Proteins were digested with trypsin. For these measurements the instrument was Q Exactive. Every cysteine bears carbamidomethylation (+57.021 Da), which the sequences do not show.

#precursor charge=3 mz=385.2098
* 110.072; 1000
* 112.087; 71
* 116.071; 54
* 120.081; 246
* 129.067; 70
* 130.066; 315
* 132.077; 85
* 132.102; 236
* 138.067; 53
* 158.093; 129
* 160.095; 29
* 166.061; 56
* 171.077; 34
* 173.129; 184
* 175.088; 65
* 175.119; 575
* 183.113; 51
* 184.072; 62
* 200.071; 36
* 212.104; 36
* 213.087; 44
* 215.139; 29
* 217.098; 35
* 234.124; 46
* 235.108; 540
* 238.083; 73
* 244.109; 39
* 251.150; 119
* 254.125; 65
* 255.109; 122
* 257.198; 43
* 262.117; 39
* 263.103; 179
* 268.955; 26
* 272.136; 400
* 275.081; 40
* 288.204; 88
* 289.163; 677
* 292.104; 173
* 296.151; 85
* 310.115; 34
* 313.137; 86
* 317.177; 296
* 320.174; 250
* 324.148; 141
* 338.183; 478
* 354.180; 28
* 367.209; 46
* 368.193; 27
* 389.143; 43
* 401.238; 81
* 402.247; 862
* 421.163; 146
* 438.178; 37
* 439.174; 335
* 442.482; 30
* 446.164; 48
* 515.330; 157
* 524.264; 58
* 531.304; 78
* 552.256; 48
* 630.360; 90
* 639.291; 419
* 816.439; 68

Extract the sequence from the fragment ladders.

Neutral precursor mass: 1152.608 Da, from m/z 385.2098 at charge 3+.

Here is the y series, read from the C-terminus and starting from water plus a proton (19.018):
y1 175.119: +156.101 = R
y2 289.163: +114.044 = N
y3 402.247: +113.084 = L/I
y4 515.330: +113.083 = L/I
y5 630.360: +115.030 = D
y6 816.439: +186.079 = W
From the last y ion to the intact peptide (MH+): 337.18 = unidentified residues

Reading the b ions from the N-terminus, with a proton (1.007) as the start:
b ion 338.183: +337.176 = unidentified residues
b ion 524.264: +186.081 = W
b ion 639.291: +115.027 = D

So far the sequence reads {337.176}WDLLNR, with masses in place of the unread parts. L stands for leucine or isoleucine, which have the same mass.

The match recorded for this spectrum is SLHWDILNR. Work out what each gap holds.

SLH weighs 337.175, for the gap of 337.176.
Whole peptide: calculated 1152.604 Da, measured 1152.608.

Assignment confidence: 0.99
Peak assignments: [(110.072, "Imm-H"), (402.247, "y3"), (289.163, "y2"), (175.119, "y1"), (338.183, "b3"), (639.291, "b5"), (272.136, "y2-NH3"), (439.174, "int(HWD)"), (320.174, "b3-H2O"), (173.129, "a2"), (515.330, "y4"), (324.148, "int(HW)"), (158.093, "y1-NH3"), (251.150, "int(LH)"), (630.360, "y5"), (296.151, "int(HW-CO)"), (112.087, "Imm-R-NH3"), (816.439, "y6"), (524.264, "b4"), (183.113, "b2-H2O"), (552.256, "int(LHWD)")]